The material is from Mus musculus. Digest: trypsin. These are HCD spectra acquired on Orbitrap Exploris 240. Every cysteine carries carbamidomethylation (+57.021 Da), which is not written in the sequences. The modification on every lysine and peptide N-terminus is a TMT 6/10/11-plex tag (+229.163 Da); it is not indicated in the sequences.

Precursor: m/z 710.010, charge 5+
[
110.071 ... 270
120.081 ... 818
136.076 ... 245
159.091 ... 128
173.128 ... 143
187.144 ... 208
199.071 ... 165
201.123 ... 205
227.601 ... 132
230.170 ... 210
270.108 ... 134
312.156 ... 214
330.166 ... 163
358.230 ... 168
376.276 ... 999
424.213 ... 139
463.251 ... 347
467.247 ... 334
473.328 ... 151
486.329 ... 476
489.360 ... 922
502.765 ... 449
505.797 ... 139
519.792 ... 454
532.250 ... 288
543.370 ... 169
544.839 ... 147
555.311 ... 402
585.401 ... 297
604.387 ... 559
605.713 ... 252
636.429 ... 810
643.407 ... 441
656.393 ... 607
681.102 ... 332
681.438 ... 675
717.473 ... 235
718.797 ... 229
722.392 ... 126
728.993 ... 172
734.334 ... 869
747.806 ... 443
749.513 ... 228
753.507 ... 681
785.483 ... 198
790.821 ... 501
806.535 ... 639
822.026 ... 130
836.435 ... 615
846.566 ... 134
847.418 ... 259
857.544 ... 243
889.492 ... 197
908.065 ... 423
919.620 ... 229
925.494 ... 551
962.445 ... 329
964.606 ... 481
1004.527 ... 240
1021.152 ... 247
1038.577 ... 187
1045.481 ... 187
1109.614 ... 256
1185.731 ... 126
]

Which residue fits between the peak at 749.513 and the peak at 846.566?
Observed 97.053, residue mass 97.053, matched to proline (P).

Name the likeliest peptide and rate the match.
QTCDLDTLESLLLTAADRPKPLLFK (confidence 0.95)

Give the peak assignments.
376.276 y1 +K | 636.429 y3 +LF | 749.513 y4 +L | 846.566 y5 +P | 728.993 y8++ +RPK | 486.329 y8+++ | 822.026 y10++ +AD | 857.544 y11++ +A | 908.065 y12++ +T | 605.713 y12+++ | 964.606 y13++ +L | 643.407 y13+++ | 1021.152 y14++ +L | 681.102 y14+++ | 718.797 y15+++ +L | 747.806 y16+++ +S | 1185.731 y17++ +E | 790.821 y17+++ | 358.230 b1 +Q | 734.334 b4 +TCD | 847.418 b5 +L | 962.445 b6 +D | 1045.481 b7-H2O | 173.128 int. SL-CO | 201.123 int. SL | 312.156 int. LDT-H2O | 330.166 int. LDT | 120.081 immonium F | 230.170 intact tag | 681.438 y14+++ isotope
Probably co-isolated: AVQQPDGLAVLGIFLK, charge 3, m/z 709.77; its peaks: 489.360 y2 | 656.393 b4 | 806.535 y5 | 919.620 y6 | 925.494 b7 | 1038.577 b8 | 1109.614 b9